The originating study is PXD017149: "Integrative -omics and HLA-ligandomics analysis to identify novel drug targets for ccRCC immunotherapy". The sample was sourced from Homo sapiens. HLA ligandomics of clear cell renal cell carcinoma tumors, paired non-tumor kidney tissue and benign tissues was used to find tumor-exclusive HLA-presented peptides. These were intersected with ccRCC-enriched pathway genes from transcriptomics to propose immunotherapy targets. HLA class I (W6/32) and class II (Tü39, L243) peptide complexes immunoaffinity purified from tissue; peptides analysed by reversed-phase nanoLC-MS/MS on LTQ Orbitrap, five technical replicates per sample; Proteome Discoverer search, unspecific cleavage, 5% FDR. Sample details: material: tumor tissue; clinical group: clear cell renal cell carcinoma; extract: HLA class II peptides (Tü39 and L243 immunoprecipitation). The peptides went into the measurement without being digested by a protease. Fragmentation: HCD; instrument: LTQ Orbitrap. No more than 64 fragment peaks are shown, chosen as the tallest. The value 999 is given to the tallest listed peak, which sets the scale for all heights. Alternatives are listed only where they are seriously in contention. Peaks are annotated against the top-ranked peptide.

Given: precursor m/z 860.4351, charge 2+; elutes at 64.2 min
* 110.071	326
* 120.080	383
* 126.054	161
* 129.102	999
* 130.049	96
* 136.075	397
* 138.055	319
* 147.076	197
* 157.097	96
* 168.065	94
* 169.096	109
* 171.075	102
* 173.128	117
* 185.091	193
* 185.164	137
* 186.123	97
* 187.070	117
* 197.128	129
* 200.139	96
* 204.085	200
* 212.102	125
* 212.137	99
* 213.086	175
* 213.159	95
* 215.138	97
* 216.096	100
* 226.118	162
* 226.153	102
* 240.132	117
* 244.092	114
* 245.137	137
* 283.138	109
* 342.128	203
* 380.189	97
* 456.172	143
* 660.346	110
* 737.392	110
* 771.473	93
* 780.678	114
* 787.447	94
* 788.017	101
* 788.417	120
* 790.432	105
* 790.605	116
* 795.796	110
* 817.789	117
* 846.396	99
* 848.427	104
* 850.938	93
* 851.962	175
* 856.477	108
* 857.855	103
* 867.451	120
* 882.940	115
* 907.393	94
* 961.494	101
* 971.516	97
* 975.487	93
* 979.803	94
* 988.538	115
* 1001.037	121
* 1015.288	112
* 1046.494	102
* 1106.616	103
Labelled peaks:
  147.076 y1 +Q
  788.417 y7
  988.538 y9 +SI
  213.086 b2 +DP
  342.128 b3 +E
  456.172 b4 +N
  130.049 y1-NH3
  187.070 y2-NH3
  971.516 y9-NH3
  185.091 a2
  136.075 immonium Y
Peptide call: DPENYLSIKTNIQGQ
Conf.: 0.90
PTMs: none
Monoisotopic mass: 1718.8475 Da
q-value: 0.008
Measured neutral mass: 1718.856 Da
Residues the ladder does not order: D1-P2, Y5-L6, S7-I8, K9-G14